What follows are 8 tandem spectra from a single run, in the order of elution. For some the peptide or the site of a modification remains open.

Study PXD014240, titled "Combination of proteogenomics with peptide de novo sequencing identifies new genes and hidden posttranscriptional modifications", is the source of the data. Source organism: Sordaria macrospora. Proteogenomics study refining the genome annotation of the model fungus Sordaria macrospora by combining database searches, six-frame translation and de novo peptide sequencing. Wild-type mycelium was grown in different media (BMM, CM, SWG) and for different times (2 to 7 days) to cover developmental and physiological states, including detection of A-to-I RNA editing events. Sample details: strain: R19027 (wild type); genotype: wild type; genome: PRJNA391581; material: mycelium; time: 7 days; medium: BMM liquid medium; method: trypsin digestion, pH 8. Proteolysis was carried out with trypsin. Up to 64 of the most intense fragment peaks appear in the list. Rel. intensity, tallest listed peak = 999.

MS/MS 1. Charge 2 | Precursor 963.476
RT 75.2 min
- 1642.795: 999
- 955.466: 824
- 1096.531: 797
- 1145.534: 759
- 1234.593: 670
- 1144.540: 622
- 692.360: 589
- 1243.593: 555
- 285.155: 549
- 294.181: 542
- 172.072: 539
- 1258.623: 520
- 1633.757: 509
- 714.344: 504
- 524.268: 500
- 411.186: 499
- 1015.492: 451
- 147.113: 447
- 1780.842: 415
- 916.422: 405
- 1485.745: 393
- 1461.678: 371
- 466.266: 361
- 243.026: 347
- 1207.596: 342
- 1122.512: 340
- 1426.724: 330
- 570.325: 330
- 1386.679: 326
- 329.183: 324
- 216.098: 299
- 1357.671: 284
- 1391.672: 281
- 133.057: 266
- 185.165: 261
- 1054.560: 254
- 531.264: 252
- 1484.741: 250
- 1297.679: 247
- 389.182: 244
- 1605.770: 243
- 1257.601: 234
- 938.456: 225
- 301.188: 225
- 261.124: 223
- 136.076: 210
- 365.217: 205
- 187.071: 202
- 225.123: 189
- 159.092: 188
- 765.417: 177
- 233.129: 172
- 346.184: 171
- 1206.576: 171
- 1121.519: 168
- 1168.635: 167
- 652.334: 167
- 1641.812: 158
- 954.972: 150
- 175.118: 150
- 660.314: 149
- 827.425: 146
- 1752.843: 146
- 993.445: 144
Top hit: NGISEEELVQLPETAFK and a sodium ion in place of a proton (+21.982 Da), position not fixed by the fragments (confidence 0.90)
Peaks accounted for:
147.113 → y1
172.072 → b2
285.155 → b3
294.181 → y2
365.217 → y3
466.266 → y4
692.360 → y6
954.972 → precursor-NH3++
993.445 → b9
1121.519 → b10
1234.593 → b11
1641.812 → y14

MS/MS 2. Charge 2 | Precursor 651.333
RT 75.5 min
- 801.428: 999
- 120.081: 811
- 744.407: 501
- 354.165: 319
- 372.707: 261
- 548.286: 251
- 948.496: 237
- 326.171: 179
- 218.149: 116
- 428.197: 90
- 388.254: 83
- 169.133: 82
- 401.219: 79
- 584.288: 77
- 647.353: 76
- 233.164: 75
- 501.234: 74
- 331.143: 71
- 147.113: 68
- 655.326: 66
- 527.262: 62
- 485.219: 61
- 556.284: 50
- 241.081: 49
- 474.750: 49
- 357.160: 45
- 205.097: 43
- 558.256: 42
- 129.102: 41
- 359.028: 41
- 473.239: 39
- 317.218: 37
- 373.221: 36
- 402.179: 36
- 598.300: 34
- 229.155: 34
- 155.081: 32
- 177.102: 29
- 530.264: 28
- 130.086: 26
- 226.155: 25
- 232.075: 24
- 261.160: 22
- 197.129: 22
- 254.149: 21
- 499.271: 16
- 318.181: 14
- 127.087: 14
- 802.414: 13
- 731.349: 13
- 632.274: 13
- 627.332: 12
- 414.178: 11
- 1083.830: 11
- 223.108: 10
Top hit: [-18.0106]-EEIFGPVC[+57.0215]AVAK (confidence 0.75)
Peaks accounted for:
120.081 → imm(F)
127.087 → internal GP-CO
129.102 → y1-H2O
130.086 → y1-NH3
147.113 → y1
155.081 → internal GP
169.133 → internal PV-CO
177.102 → internal FG-CO
197.129 → internal PV
205.097 → internal FG
218.149 → y2
232.075 → internal C[+57.0215]A
233.164 → internal IF-CO
241.081 → b2
254.149 → internal GPV
261.160 → internal IF
317.218 → y3
318.181 → internal IFG
326.171 → a3
331.143 → internal VC[+57.0215]A
354.165 → b3
357.160 → internal PVC[+57.0215]
372.707 → y7++
388.254 → y4
401.219 → y8++
402.179 → internal C[+57.0215]AVA
414.178 → internal GPVC[+57.0215]
428.197 → internal PVC[+57.0215]A
473.239 → a4
474.750 → y9++
501.234 → b4
527.262 → internal PVC[+57.0215]AV
530.264 → a5
548.286 → y5
558.256 → b5
598.300 → internal PVC[+57.0215]AVA
647.353 → y6
744.407 → y7
801.428 → y8
948.496 → y9

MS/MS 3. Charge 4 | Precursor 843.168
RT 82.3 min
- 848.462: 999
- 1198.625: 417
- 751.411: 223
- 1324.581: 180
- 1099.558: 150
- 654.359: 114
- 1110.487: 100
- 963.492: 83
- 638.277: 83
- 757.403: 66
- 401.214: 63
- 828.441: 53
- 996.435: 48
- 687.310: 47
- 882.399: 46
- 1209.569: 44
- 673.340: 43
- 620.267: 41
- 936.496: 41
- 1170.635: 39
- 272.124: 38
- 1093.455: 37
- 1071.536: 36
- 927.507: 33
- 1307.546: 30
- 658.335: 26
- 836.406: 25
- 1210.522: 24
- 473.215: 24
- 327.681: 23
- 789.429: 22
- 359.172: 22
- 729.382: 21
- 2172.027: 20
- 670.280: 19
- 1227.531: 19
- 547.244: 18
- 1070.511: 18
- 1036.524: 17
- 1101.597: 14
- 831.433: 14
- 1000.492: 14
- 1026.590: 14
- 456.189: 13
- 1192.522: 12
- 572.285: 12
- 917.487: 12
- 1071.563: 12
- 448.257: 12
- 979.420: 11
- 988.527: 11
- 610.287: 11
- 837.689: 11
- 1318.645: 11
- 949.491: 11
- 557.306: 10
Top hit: GDVVAPLHFYVPPTD[-18.0106]GSTPFNNVDPPPGVPER (confidence 0.25) / GDVVAPLHFYVPPTDGS[-18.0106]TPFNNVDPPPGVPER (confidence 0.05)
Peaks accounted for under the best match:
272.124 → b3
327.681 → y6++
359.172 → internal PFN
401.214 → y3
448.257 → internal PPPGV
473.215 → internal PFNN
557.306 → y5
572.285 → internal PFNNV
654.359 → y6
658.335 → internal PLHFY
687.310 → internal PFNNVD
751.411 → y7
757.403 → internal PLHFYV
789.429 → b8
831.433 → y8-NH3
848.462 → y8
936.496 → b9
963.492 → y9
1000.492 → y28+++
1071.563 → a10
1099.558 → b10
1170.635 → a11
1198.625 → b11
2172.027 → y21

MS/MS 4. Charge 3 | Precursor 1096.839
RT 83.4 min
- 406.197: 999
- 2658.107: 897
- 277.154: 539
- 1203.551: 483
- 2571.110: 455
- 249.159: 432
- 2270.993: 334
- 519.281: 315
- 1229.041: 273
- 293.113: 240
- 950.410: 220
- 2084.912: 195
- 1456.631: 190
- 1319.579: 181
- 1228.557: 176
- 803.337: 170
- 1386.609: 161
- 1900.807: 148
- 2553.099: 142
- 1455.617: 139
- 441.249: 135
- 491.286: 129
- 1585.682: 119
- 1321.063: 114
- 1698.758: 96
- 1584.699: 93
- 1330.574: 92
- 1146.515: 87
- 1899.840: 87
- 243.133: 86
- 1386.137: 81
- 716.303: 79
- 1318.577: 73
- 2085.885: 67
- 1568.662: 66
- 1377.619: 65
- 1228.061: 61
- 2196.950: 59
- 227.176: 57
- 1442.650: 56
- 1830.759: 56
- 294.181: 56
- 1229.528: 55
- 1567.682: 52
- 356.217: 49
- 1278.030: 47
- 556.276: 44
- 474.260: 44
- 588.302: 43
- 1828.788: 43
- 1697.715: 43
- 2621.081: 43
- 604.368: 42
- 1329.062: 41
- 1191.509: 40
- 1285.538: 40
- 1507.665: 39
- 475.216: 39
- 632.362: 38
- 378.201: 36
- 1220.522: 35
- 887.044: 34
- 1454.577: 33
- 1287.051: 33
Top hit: IYEILSN[+0.9840]GQGQGQAMIEHDGPVFSC[+57.0215]DFFK (confidence 0.90) / IYEILSNGQGQ[+0.9840]GQAMIEHDGPVFSC[+57.0215]DFFK (confidence 0.05)
Order not shown by the fragments: I1-Y2, G8-Q11, G12-Q13, M15-I16, P21-V22, F28-K29
Peaks accounted for under the best match:
227.176 → internal IL
243.133 → internal EI
249.159 → a2
277.154 → b2
293.113 → internal YE
294.181 → y2
356.217 → internal EIL
378.201 → a3
406.197 → b3
441.249 → y3
491.286 → a4
519.281 → b4
556.276 → y4
604.368 → a5
632.362 → b5
716.303 → y5
803.337 → y6
950.410 → y7
1146.515 → y9
1203.551 → y10
1228.061 → y22++
1285.538 → y23++
1318.577 → y11
1329.062 → y24++
1455.617 → y12
1456.631 → y12 isotope
1584.699 → y13
1828.788 → y15
1899.840 → y16
2084.912 → y18
2553.099 → y23-NH3

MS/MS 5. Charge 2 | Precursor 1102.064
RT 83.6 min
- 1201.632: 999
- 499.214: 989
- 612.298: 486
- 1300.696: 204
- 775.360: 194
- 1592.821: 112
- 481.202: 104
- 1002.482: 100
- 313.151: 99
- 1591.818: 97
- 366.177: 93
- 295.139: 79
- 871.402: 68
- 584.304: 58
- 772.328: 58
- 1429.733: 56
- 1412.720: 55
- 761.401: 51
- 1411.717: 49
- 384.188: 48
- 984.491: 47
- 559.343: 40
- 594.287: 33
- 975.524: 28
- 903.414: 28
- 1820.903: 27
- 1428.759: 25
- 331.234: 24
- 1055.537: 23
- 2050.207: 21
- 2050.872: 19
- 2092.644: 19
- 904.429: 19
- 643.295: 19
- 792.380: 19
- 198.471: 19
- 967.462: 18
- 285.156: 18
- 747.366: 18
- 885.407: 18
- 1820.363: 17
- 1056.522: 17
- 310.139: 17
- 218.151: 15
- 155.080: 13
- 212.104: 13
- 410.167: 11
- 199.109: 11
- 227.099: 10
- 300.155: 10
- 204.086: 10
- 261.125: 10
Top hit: [+26.0157]-AGGTADLYQVPETLSDEVLAK (confidence 0.90)
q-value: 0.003
Order not shown by the fragments: A1-G2, P11-E12, T13-L14, S15-D16, E17-V18, A20-K21
Peaks accounted for:
155.080 → b2
212.104 → b3
218.151 → y2
285.156 → a4
295.139 → b4-H2O
300.155 → internal ADL
313.151 → b4
331.234 → y3
366.177 → b5-H2O
384.188 → b5
481.202 → b6-H2O
499.214 → b6
559.343 → y5
584.304 → a7
594.287 → b7-H2O
612.298 → b7
643.295 → internal PETLSD
747.366 → a8
761.401 → y7
775.360 → b8
885.407 → b9-H2O
903.414 → b9
975.524 → y9
984.491 → b10-H2O
1002.482 → b10
1201.632 → y11
1300.696 → y12
1411.717 → y13-NH3
1412.720 → y13-NH3 isotope
1428.759 → y13
1591.818 → y14
1592.821 → y14 isotope

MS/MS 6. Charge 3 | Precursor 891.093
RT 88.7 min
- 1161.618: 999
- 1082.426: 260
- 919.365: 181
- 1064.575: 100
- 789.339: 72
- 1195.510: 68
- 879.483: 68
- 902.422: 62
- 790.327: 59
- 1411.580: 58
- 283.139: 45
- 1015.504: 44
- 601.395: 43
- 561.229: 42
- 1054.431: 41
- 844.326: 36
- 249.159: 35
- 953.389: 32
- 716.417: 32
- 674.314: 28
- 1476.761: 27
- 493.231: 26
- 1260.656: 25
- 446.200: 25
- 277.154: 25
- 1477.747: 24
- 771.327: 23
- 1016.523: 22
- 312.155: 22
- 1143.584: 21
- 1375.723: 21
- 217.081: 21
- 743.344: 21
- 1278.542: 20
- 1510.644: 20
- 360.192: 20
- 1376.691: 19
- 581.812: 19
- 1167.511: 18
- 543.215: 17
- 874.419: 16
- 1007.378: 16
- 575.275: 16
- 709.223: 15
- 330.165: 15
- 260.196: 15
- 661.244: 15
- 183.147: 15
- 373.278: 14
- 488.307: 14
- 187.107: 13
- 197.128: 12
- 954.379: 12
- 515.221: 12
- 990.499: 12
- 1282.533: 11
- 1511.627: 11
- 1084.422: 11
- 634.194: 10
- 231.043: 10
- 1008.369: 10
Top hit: C[+305.0682]VSGGPIYITDVPGQYDLDLIK (confidence 0.85)
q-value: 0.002
Order not shown by the fragments: C1-G5, P6-I7, G14-Q15, I21-K22
Peaks accounted for:
187.107 → internal VS
197.128 → internal VP
217.081 → internal TD
249.159 → internal IY-CO
260.196 → y2
277.154 → internal IY
283.139 → internal PGQ
312.155 → internal DVP
330.165 → internal ITD
373.278 → y3
446.200 → internal PGQY
488.307 → y4
493.231 → internal YITD
561.229 → internal PGQYD
601.395 → y5
634.194 → b4-H2O
674.314 → internal PGQYDL
709.223 → b5
716.417 → y6
879.483 → y7
919.365 → b7
990.499 → y8-NH3
1054.431 → a8
1064.575 → y9
1082.426 → b8
1143.584 → y10-H2O
1161.618 → y10
1167.511 → a9
1195.510 → b9
1278.542 → b10-H2O
1375.723 → y12
1411.580 → b11
1476.761 → y13
1510.644 → b12

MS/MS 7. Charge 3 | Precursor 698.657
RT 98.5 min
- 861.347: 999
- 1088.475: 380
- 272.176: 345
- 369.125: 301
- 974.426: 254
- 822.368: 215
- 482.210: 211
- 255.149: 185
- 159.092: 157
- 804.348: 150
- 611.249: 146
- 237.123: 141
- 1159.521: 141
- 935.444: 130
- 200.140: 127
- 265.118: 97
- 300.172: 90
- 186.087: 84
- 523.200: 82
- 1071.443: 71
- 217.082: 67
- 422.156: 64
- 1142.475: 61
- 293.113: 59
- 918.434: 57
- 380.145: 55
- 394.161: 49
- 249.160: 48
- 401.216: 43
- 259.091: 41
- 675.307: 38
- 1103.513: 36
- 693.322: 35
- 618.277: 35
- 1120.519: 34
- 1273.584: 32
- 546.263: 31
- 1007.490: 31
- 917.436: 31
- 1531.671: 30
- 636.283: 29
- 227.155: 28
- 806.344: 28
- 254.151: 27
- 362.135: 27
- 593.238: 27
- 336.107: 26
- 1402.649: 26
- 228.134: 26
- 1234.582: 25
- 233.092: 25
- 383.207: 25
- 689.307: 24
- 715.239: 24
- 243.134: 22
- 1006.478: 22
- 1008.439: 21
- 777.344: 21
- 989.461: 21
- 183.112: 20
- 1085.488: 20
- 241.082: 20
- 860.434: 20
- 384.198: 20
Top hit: WLTYEELANLYSELC[+119.0041]K (confidence 0.90)
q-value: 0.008
Order not shown by the fragments: W1-L2, Y4-E5, Y11-S12, C15-K16
Peaks accounted for:
159.092 → imm(W)
186.087 → internal AN
200.140 → internal NL-CO
217.082 → internal SE
228.134 → internal NL
233.092 → y3-NH3++
237.123 → internal TY-CO
241.082 → internal EE-H2O
243.134 → internal EL
259.091 → internal EE
265.118 → internal TY
272.176 → a2
293.113 → internal YE
300.172 → b2
362.135 → internal YSE-H2O
369.125 → y2
380.145 → internal YSE
383.207 → b3-H2O
394.161 → internal TYE
401.216 → b3
422.156 → internal YEE
482.210 → y3
523.200 → internal TYEE
546.263 → b4-H2O
593.238 → y4-H2O
611.249 → y4
675.307 → b5-H2O
693.322 → b5
804.348 → b6-H2O
822.368 → b6
861.347 → y6
917.436 → b7-H2O
935.444 → b7
974.426 → y7
1006.478 → b8
1071.443 → y8-NH3
1088.475 → y8
1103.513 → b9-NH3
1120.519 → b9
1142.475 → y9-NH3
1159.521 → y9

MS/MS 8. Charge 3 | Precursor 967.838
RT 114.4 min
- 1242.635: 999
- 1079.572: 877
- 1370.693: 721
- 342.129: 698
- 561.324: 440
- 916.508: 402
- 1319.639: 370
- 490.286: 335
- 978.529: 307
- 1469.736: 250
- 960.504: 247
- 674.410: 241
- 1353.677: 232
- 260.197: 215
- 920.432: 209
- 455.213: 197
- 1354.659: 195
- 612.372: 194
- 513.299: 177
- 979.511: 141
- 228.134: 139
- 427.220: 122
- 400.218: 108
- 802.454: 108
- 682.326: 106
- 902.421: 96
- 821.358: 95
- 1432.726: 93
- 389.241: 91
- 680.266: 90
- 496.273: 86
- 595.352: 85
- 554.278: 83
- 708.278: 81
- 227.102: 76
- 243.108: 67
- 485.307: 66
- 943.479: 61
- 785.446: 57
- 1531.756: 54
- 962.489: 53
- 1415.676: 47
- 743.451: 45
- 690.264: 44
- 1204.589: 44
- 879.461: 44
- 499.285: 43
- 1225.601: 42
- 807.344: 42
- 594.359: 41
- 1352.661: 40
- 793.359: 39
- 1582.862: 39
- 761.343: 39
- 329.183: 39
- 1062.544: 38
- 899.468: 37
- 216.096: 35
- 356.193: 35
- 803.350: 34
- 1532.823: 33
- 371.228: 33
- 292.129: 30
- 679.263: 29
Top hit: LATNLVN[-17.0265]APTPEDLVQYYNQLATELK (confidence 0.70)
Peaks accounted for:
216.096 → internal TN
227.102 → internal PE
228.134 → internal NL
243.108 → internal NQ
260.197 → y2
292.129 → internal QY
329.183 → internal TNL
342.129 → internal PED
356.193 → internal NQL
371.228 → y3-H2O
389.241 → y3
400.218 → b4
455.213 → internal PEDL
485.307 → a5
490.286 → y4
496.273 → b5-NH3
513.299 → b5
554.278 → internal PEDLV
561.324 → y5
594.359 → b6-H2O
595.352 → b6-NH3
612.372 → b6
674.410 → y6
785.446 → y7-NH3
802.454 → y7
899.468 → y8-NH3
916.508 → y8
960.504 → b10-H2O
962.489 → y16++
978.529 → b10
1062.544 → y9-NH3
1079.572 → y9
1225.601 → y10-NH3
1242.635 → y10
1319.639 → b13
1353.677 → y11-NH3
1370.693 → y11
1432.726 → b14
1582.862 → y13